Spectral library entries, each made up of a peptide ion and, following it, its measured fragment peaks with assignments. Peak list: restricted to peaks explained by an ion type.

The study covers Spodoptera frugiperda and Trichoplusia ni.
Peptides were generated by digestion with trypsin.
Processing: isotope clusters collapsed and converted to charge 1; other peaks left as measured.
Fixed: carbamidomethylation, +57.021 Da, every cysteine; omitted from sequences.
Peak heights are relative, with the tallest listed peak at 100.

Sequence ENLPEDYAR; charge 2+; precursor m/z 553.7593
136.08	3	Imm-Y
158.09	2	y1-NH3
175.12	14	y1
199.11	6	internal-PE-CO
216.10	5	a2
226.08	34	b2-H2O
227.07	4	b2-NH3
227.10	5	internal-PE
229.13	2	y2-NH3
244.09	37	b2
246.16	3	y2
279.10	1	internal-DY
339.17	1	b3-H2O
342.13	8	internal-PED
357.18	2	b3
366.67	2	y6-H2O++
392.19	1	y3-NH3
409.22	25	y3
454.23	1	b4
505.19	2	internal-PEDY
507.22	2	y4-NH3
524.25	18	y4
576.23	2	internal-PEDYA
635.28	4	y5-H2O
653.29	19	y5
732.33	1	y6-H2O
733.32	4	y6-NH3
750.34	100	y6
863.42	8	y7
Confidence: very high

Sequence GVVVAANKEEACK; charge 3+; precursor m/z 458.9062
129.10	100	a2
130.09	5	y1-NH3
147.11	10	y1
157.10	26	b2
171.11	7	internal-VA
171.15	40	internal-VV-CO
199.14	21	internal-VV
256.16	18	b3
307.14	7	y2
439.71	9	y7++
466.71	7	y8-NH3++
475.23	8	y8++
609.81	7	y11++
636.27	18	y5
764.35	11	y6
878.40	11	y7
949.45	19	y8
1020.48	98	y9
1119.56	38	y10
Confidence: very high

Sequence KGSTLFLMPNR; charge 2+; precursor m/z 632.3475
120.08	2	Imm-F
168.11	2	b2-H2O
169.10	6	b2-NH3
175.12	10	y1
186.12	8	b2
233.17	1	internal-LF-CO
256.13	2	b3-NH3
261.16	2	internal-LF
272.13	2	y2-NH3
273.15	5	b3
289.16	1	y2
356.19	4	b4-H2O
359.20	1	internal-GSTL
369.19	15	y3-NH3
374.20	2	b4
386.21	27	y3
459.29	6	a5
469.28	5	b5-H2O
487.29	8	b5
500.23	2	y4-NH3
517.26	31	y4
616.35	4	b6-H2O
630.34	39	y5
747.44	6	b7
760.38	2	y6-NH3
777.41	84	y6
878.48	11	b8
890.49	38	y7
991.54	24	y8
1060.57	4	y9-H2O
1078.57	34	y9
1089.57	2	b10
1135.59	100	y10
Confidence: very high